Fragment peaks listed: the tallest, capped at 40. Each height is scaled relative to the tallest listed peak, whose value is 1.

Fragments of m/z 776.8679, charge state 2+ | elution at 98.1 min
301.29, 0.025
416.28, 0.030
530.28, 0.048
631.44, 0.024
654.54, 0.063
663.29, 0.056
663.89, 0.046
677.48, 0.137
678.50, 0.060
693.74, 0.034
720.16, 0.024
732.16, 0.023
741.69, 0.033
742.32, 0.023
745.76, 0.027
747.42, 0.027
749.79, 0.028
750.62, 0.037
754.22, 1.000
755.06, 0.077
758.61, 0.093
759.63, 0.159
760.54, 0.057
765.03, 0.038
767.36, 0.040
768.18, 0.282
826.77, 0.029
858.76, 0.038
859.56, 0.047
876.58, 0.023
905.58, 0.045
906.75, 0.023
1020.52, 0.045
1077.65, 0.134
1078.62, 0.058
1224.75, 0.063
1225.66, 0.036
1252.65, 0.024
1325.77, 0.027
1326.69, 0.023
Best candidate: LNTFGDEVFND[Carbamidomethyl]PK
Chance of being right: 0.30
Other contenders: LNTFGDEVFNDPK[Carbamidomethyl] (prob. 0.10); none of these (prob. 0.60)
These differ only in where the modification sits.
Labelled peaks (best match): 301.29 (a3), 416.28 (y3), 631.44 (b6-NH3), 677.48 (y5), 678.50 (y5 13C), 758.61 (y6-H2O), 759.63 (y6-NH3 or b7-H2O), 768.18 (parent-H2O++), 859.56 (b8-NH3), 876.58 (b8), 905.58 (y7), 906.75 (y7 13C), 1020.52 (y8), 1077.65 (y9), 1078.62 (y9 13C), 1224.75 (y10), 1225.66 (y10 13C), 1325.77 (y11), 1326.69 (y11 13C)

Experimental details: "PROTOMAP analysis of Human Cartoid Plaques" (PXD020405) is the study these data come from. The specimen is from Homo sapiens. The study compares the proteome of ruptured (ulcerated) regions of human carotid atherosclerotic plaques with stable plaque tissue from the same specimens, using the PROTOMAP approach. Cleaved with trypsin. Fragmentation used: CID. Expect fragment mass errors of up to 0.5 m/z.